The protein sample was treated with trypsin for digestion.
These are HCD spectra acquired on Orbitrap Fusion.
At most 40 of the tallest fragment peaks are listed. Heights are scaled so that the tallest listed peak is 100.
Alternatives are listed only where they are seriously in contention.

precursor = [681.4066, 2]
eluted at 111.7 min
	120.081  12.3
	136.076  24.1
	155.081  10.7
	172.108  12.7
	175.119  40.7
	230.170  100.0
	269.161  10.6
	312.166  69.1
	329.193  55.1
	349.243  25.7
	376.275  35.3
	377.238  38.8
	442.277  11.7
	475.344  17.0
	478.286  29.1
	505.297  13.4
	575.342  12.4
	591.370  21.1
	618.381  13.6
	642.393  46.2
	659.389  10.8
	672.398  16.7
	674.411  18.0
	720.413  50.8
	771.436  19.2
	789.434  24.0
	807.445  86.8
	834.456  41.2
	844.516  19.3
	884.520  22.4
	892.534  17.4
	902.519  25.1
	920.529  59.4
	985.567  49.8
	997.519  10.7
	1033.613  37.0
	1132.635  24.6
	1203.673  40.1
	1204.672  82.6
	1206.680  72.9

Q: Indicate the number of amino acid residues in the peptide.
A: It contains 10 residues.

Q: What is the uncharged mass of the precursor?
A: The value is 1360.799 Da, the product of (m/z − 1.00728) and 2.

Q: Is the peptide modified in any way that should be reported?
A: Yes; a TMT 6/10/11-plex tag on the N-terminus.

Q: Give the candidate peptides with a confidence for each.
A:
* [TMT6plex]-FTLESLLPGR	near certain

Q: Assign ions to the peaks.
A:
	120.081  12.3 [Imm-F]
	136.076  24.1 [none]
	155.081  10.7 [int(PG)]
	172.108  12.7 [none]
	175.119  40.7 [y1]
	230.170  100.0 [cleaved tag]
	269.161  10.6 [none]
	312.166  69.1 [y3-NH3]
	329.193  55.1 [y3]
	349.243  25.7 [a1]
	376.275  35.3 [none]
	377.238  38.8 [b1]
	442.277  11.7 [y4]
	475.344  17.0 [none]
	478.286  29.1 [b2]
	505.297  13.4 [none]
	575.342  12.4 [none]
	591.370  21.1 [b3]
	618.381  13.6 [none]
	642.393  46.2 [y6]
	659.389  10.8 [none]
	672.398  16.7 [precursor-H2O^2]
	674.411  18.0 [none]
	720.413  50.8 [b4]
	771.436  19.2 [y7]
	789.434  24.0 [b5-H2O]
	807.445  86.8 [b5]
	834.456  41.2 [none]
	844.516  19.3 [none]
	884.520  22.4 [y8]
	892.534  17.4 [a6]
	902.519  25.1 [b6-H2O]
	920.529  59.4 [b6]
	985.567  49.8 [y9]
	997.519  10.7 [none]
	1033.613  37.0 [b7]
	1132.635  24.6 [none]
	1203.673  40.1 [none]
	1204.672  82.6 [none]
	1206.680  72.9 [none]